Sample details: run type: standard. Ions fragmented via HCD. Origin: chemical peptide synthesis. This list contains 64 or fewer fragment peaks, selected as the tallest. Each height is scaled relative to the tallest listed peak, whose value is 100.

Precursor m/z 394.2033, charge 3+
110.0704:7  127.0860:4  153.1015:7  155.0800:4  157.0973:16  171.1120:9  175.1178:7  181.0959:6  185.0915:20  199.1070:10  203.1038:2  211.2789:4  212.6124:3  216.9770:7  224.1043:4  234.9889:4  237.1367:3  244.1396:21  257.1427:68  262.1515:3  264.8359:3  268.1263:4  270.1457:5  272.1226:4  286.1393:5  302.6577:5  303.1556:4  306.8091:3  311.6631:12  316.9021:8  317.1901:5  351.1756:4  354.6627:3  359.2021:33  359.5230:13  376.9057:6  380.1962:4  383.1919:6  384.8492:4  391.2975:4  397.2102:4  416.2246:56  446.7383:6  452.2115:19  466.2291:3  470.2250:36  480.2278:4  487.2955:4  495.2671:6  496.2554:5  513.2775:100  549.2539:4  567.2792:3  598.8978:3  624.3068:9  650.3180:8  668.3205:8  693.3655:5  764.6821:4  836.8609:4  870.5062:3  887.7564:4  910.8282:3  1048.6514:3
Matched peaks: 127.0860 (int. PG-CO), 155.0800 (int. PG), 157.0973 (a2), 171.1120 (int. PT-CO), 175.1178 (y1), 181.0959 (int. PT-H2O), 185.0915 (b2), 199.1070 (int. PT), 244.1396 (y2-H2O), 257.1427 (y5++), 262.1515 (y2), 268.1263 (int. SPT-H2O), 272.1226 (b3), 286.1393 (int. SPT), 359.2021 (y3), 383.1919 (int. PSPT), 397.2102 (int. PTPT), 416.2246 (y4), 446.7383 (y9-NH3++), 452.2115 (b5-H2O), 470.2250 (b5), 495.2671 (y5-H2O), 496.2554 (y5-NH3), 513.2775 (y5), 567.2792 (b6), 650.3180 (b7-H2O), 668.3205 (b7), 693.3655 (y7-H2O)
Proposed sequence: SPSPTPTPGPSR (prob. 99%)
Calculated monoisotopic mass: 1179.5884 Da
Bond coverage: 9 of 11
Observed mass: 1179.588 Da
Stretches of unproven order: S1-P2, P4-T5